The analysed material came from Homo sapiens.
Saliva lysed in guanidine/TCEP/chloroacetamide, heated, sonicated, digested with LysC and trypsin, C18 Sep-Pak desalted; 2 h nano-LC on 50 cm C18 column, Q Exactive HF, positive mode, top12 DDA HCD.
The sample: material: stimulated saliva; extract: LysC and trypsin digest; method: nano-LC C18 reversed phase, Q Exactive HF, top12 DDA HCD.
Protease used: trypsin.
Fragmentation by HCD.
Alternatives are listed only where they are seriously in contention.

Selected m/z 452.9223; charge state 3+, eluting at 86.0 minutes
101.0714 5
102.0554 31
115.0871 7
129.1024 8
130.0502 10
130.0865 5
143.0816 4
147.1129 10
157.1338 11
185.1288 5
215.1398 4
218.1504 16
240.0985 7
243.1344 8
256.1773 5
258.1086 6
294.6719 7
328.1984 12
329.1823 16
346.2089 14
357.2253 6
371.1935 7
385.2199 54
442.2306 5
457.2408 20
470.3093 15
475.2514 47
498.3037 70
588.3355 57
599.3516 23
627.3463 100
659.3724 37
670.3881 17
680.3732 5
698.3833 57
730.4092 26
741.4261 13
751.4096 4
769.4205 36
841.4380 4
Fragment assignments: {"147.1129": "y1 +K", "218.1504": "y2 +A", "346.2089": "y3 +Q", "475.2514": "y4 +Q(+0.98)", "588.3355": "y5 +L", "294.6719": "y5(2+)", "659.3724": "y6 +A", "730.4092": "y7 +A", "256.1773": "b2 +RV", "385.2199": "b3 +E", "498.3037": "b4 +L", "627.3463": "b5 +E", "698.3833": "b6 +A", "769.4205": "b7 +A", "129.1024": "y1-18", "130.0865": "y1-17", "328.1984": "y3-18", "329.1823": "y3-17", "457.2408": "y4-18", "841.4380": "y8-18", "680.3732": "b6-18", "751.4096": "b7-18", "357.2253": "a3", "470.3093": "a4", "599.3516": "a5", "670.3881": "a6", "741.4261": "a7", "115.0871": "internal AA-28", "143.0816": "internal AA", "157.1338": "internal AL-28", "185.1288": "internal AL", "215.1398": "internal EL-28", "243.1344": "internal EL", "258.1086": "internal Q(+0.98)Q", "371.1935": "internal LQ(+0.98)Q", "442.2306": "internal ALQ(+0.98)Q", "101.0714": "Imm-Q", "102.0554": "Imm-E"}
Sequence: RVELEAALQ(+0.98)QAK
Estimated confidence: confident
Chemical formula: C58H101N17O20
Explained intensity: 98%
Source protein: Keratin, type II cytoskeletal 4 (KRT4, P19013)
Observed mass: 1355.745 Da